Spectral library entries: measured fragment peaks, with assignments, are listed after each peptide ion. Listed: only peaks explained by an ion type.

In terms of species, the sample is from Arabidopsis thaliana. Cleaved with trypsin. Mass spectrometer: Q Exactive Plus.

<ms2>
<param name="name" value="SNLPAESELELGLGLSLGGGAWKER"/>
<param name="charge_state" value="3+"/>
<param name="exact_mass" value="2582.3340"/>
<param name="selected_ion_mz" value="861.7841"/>
<m_z>141.102 159.091 169.097 174.087 175.118 185.055 202.082 211.144 243.133 287.171 298.139 315.165 514.213 627.295 700.886 757.066 803.418 821.945 943.011 973.508 986.537 1051.052 1060.561 1086.561 1135.092 1173.626 1230.667 1343.736 1400.768 1513.857</m_z>
<y>105 61 53 35 133 98 999 30 33 30 104 61 60 34 61 41 54 63 37 53 64 114 185 109 498 106 226 38 201 51</y>
<annotation>"internal PA-CO" "imm. W" "internal PA" "a2" "y1" "b2-NH3" "b2" "internal LP" "internal EL" "a3" "b3-NH3" "b3" "internal PAESE" "internal PAESEL" "y14(2+)" "y22(3+)" "y7" "y16(2+)" "y18(2+)" "y9" "y19(2+)" "y20(2+)" "y10" "y21(2+)" "y22(2+)" "y11" "y12" "y13" "y14" "y15"</annotation>
</ms2>
P(correct): 0.99